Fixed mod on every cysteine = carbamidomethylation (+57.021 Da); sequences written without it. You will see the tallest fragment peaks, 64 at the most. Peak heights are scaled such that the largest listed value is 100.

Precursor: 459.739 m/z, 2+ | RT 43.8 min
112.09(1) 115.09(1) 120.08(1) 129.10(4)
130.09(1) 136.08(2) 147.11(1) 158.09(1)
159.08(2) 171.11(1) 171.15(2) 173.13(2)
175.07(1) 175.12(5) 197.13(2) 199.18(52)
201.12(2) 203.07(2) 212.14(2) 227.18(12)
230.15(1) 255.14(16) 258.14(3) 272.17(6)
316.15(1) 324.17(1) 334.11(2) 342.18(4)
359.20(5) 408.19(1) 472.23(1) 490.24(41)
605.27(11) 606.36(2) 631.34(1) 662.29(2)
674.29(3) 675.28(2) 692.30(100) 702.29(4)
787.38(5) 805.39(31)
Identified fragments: 692.30 (y6); 199.18 (a2); 490.24 (y4); 805.39 (y7); 255.14 (y2-NH3); 227.18 (b2); 605.27 (y5); 272.17 (y2); 359.20 (y3); 787.38 (y7-H2O); 175.12 (y1); 342.18 (y3-NH3); 674.29 (y6-H2O); 201.12 (int(LS)); 675.28 (y6-NH3); 173.13 (int(LS-CO)); 334.11 (int(SDM)); 203.07 (int(SD)); 472.23 (y4-H2O); 158.09 (y1-NH3); 175.07 (int(SD-CO)); 316.15 (int(LSD)); 112.09 (imm R-NH3)
Peptide matches:
  ILSDMSPR	very strong
PTMs: none
Chemical formula: C38H67N11O13S
Calculated monoisotopic mass: 917.4641 Da
Matched intensity: 90%
Cleavages seen: 7 of 7
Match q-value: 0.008
Source protein: Retinal-specific phospholipid-transporting ATPase ABCA4 (ABCA4, F1MWM0)
Position in protein: 276-283
Taxon: Bos taurus

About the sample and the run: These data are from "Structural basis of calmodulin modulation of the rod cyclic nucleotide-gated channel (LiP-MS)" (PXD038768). Taxon: Bos taurus. Limited proteolysis coupled to mass spectrometry (LiP-MS) was used to map structural changes in the rod cyclic nucleotide-gated channel when it binds calmodulin, directly in native bovine rod outer segment membranes. Membrane suspensions were incubated with increasing amounts of calmodulin (0-3 ug) and briefly digested with proteinase K (LiP), or mock-treated with water as trypsin-only controls, in quadruplicates. Sample details: material: rod outer segment membranes. The proteins underwent trypsin digestion. The spectra come from Orbitrap Exploris 480, and fragmentation was by HCD.